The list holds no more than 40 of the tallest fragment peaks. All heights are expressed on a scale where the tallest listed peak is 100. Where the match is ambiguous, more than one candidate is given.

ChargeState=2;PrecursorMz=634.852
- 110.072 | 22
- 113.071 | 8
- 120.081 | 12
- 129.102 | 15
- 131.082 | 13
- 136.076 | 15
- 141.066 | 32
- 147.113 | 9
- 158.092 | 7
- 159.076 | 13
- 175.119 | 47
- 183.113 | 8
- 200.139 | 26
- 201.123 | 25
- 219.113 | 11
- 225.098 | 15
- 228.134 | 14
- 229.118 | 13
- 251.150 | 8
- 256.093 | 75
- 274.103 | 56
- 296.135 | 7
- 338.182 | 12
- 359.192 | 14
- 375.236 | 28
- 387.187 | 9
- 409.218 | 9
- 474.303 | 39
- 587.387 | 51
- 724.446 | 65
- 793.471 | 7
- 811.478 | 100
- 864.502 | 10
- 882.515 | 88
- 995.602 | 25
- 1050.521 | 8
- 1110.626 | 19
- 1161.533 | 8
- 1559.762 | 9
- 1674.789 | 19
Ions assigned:
110.072,imm H
131.082,a2+
141.066,b2-H2O+
158.092,y1-NH3+
159.076,b2+
175.119,y1+
183.113,int(SI-H2O)
201.123,int(SI)
225.098,int(SH)
229.118,int(DL)
251.150,int(HL)
256.093,b3-H2O+
274.103,b3+
296.135,int(ASH)
338.182,int(SHL)
359.192,a4+
375.236,y3+
387.187,b4+
409.218,int(LASH)
474.303,y4+
587.387,y5+
724.446,y6+
793.471,y7-H2O+
811.478,y7+
864.502,y8-H2O+
882.515,y8+
995.602,y9+
1110.626,y10+
Best match: GTDLASHLVSIR
Conf.: very high
PTMs: none | Matched intensity: 84% | Observed mass: 1267.689 Da | Order taken from the database: G1-T2, S10-I11

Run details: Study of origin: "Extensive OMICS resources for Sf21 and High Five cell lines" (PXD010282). Species listed for the study: Spodoptera frugiperda and Trichoplusia ni. Conditions of this sample: strain: Sf21; material: cells; extract: tryptic peptides, high pH reversed-phase prefractionated; method: MaxQuant Andromeda peak list, HCD FTMS. Digestion enzyme: trypsin. Fragments with a clear isotope pattern were recalculated as singly charged ions.